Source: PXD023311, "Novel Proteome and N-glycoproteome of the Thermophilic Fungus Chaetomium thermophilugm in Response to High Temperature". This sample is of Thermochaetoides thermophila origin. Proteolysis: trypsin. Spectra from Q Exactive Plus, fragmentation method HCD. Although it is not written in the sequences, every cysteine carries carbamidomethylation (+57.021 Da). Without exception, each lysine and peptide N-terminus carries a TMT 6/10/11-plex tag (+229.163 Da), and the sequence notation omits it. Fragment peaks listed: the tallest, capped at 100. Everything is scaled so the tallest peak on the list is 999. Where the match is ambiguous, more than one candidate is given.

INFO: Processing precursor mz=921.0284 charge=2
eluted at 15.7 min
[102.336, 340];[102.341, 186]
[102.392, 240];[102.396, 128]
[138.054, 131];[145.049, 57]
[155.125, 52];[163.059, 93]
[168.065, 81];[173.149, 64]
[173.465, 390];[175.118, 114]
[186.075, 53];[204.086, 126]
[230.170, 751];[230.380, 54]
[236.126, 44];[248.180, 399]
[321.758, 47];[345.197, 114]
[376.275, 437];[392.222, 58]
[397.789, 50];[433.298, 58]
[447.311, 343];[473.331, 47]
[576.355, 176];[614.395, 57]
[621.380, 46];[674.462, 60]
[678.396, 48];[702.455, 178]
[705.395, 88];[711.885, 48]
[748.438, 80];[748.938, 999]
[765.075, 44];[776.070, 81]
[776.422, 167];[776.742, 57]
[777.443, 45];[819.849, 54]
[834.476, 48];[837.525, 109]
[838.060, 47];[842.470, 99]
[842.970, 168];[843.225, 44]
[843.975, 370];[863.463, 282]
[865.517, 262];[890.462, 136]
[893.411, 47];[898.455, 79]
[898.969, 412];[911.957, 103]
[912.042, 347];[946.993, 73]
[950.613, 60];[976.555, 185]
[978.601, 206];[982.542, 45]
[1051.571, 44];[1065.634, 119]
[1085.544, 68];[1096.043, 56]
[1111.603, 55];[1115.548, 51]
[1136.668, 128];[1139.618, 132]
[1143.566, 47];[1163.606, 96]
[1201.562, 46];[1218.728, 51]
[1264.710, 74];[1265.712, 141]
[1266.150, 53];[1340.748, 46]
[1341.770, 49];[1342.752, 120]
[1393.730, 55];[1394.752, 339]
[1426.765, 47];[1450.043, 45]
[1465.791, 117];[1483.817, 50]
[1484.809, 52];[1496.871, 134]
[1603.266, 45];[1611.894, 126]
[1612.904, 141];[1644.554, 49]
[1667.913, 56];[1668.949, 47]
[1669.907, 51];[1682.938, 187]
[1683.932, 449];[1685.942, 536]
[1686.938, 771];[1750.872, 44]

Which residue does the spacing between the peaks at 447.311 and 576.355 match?
Delta = 129.044; match: glutamate (E) (residue mass 129.043).

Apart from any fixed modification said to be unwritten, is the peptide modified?
None to report.

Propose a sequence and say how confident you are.
DKYLSAEEAK
Assignment confidence: 99%
Also possible: none found

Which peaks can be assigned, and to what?
intact tag = 230.170 | b1 = 345.197 | y1 = 376.275 | y2 = 447.311 | y3 = 576.355 | a2 = 674.462 | b2 = 702.455 | y4 = 705.395 | y9++ = 748.938 | a3 = 837.525 | y6 = 863.463 | b3 = 865.517 | y7 = 976.555 | b4 = 978.601 | b5 = 1065.634 | b6 = 1136.668 | y8 = 1139.618 | b7 = 1265.712 | b8 = 1394.752 | b9 = 1465.791 | y9 = 1496.871

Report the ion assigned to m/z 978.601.
At m/z 978.601 the ion is b4, which denotes the first 4 residues (DKYL), charge 1+.

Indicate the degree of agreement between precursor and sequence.
Compared with the calculated m/z (921.0348), the error amounts to -7.0 ppm.

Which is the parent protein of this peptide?
ATP-dependent Clp protease proteolytic subunit (CTHT_0068390, G0SH21, Chaetomium thermophilum), residues 118 to 127.

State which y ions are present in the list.
y1, y2, y3, y4, y6, y7, y8 and y9.